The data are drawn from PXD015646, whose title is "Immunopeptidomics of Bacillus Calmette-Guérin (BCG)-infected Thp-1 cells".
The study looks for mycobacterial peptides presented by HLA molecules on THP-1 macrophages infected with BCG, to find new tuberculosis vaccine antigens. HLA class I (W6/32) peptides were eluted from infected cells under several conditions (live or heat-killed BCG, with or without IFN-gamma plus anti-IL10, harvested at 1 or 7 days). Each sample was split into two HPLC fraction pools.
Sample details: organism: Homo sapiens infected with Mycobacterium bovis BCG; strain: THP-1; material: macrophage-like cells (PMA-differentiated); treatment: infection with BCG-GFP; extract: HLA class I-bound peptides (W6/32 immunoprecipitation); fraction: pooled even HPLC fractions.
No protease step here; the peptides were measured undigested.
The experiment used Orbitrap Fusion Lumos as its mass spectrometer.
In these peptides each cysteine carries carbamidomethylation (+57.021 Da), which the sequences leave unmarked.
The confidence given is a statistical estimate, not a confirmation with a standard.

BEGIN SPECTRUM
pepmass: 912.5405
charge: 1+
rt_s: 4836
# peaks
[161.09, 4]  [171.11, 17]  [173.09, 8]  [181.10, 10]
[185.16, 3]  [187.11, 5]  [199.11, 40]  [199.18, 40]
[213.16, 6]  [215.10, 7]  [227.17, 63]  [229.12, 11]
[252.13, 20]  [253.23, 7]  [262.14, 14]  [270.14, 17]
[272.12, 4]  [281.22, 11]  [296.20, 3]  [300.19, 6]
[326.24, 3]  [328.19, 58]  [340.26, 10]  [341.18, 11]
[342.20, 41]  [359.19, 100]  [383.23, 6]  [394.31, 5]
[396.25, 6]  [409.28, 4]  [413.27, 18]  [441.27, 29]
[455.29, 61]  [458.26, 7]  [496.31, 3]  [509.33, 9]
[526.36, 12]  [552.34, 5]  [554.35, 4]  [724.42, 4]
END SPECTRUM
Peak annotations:
y4	359.19
b2	227.17
b4	455.29
int(LDV)	328.19
int(LLD)	342.20
a2	199.18
int(PT)	199.11
int(LLDV)	441.27
int(PTA-H2O)	252.13
int(PT-CO)	171.11
int(PTA)	270.14
y3	262.14
a5	526.36
y4-H2O	341.18
int(LD)	229.12
int(PT-H2O)	181.10
b3	340.26
int(TA)	173.09
y5	458.26
int(DV)	215.10
int(DV-CO)	187.11
b5	554.35
y2	161.09
Possible identities:
  LLLDVPTAA (confidence 0.99)
Mods: none
Molecular formula: C42H73N9O13
Monoisotopic mass: 911.5328 Da
Bond coverage: 6 of 8
Neutral mass: 911.533 Da